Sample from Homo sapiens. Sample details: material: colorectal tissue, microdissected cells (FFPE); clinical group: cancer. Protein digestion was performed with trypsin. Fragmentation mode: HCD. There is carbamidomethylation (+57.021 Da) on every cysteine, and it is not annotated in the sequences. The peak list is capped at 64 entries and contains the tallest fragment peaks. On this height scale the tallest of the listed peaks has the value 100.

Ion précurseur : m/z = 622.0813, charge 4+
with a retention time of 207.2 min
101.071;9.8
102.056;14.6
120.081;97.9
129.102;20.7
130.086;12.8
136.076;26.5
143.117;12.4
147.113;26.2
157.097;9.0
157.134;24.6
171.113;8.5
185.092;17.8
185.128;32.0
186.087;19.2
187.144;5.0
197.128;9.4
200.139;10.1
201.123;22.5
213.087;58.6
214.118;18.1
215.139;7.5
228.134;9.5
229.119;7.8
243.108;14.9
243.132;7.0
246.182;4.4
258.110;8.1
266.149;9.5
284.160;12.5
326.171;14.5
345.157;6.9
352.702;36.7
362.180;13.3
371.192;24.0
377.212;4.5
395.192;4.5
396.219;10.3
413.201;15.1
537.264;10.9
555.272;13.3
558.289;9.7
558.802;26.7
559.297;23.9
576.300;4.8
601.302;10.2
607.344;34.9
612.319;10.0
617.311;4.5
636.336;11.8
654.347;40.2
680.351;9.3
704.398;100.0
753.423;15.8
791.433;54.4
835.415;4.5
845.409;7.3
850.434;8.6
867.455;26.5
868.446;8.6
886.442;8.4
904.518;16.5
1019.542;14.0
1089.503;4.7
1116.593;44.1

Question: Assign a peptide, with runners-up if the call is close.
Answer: {"LAADPSVVNLGQGFPDISPPTYVK": "firm"}

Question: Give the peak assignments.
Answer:
| m/z | ion |
|---|---|
| 101.071 | immonium Q |
| 120.081 | immonium F |
| 129.102 | y1-H2O |
| 130.086 | y1-NH3 |
| 136.076 | immonium Y |
| 143.117 | internal LG-CO |
| 147.113 | y1 |
| 157.097 | internal PS-CO |
| 157.134 | a2 |
| 171.113 | internal LG |
| 185.092 | internal PS |
| 185.128 | b2 |
| 186.087 | internal GQ |
| 200.139 | internal NL-CO |
| 201.123 | internal IS |
| 213.087 | internal DP |
| 214.118 | internal VN |
| 228.134 | internal NL |
| 229.119 | internal DI |
| 243.108 | internal GQG |
| 246.182 | y2 |
| 258.110 | internal AAD |
| 266.149 | internal PSV-H2O |
| 284.160 | internal PSV |
| 326.171 | internal PDI |
| 352.702 | y6++ |
| 371.192 | b4 |
| 396.219 | y7++ |
| 413.201 | internal PDIS |
| 537.264 | b6-H2O |
| 555.272 | b6 |
| 558.289 | y21++++ |
| 558.802 | y10++ |
| 607.344 | y5 |
| 636.336 | b7-H2O |
| 654.347 | b7 |
| 704.398 | y6 |
| 791.433 | y7 |
| 850.434 | b9-NH3 |
| 867.455 | b9 |
| 904.518 | y8 |
| 1019.542 | y9 |
| 1116.593 | y10 |